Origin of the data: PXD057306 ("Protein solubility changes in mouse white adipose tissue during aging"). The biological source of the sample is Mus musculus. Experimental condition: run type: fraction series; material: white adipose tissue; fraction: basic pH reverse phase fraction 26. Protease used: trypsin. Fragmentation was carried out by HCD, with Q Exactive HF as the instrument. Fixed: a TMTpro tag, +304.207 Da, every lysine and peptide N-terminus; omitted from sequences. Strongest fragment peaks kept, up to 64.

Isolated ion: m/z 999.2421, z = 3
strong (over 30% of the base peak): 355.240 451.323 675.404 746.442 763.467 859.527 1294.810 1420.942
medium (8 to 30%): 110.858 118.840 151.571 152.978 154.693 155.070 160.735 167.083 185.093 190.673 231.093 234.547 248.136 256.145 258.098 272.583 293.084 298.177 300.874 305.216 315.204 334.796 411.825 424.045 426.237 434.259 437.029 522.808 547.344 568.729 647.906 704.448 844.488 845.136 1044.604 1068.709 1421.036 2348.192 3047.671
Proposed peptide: ELQALQGEGETQLPEGQKK, probability 0.99
Mods: only the fixed ones; Formula: C112[13C]21H222N28[15N]6O42; Monoisotopic mass: 2994.6808 Da; Precursor error: +7.9 ppm; Backbone bonds with an ion: 10 of 18; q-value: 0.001; Protein: Unconventional myosin-VIIa (Myo7a, P97479); Location: 1086-1104; Precursor neutral mass: 2994.704 Da; Residues whose order the peaks leave open: Q6-G7, E8-Q12, P14-E15, G16-K18
Matched peaks: {"whole tag": 305.216, "b1": 434.259, "y1": 451.323, "b2": 547.344, "y6²⁺": 647.906, "b3": 675.404, "y7²⁺": 704.448, "b4": 746.442, "int PEGQK": 844.488, "b5": 859.527, "b7": 1044.604, "y4": 1068.709, "y6": 1294.810}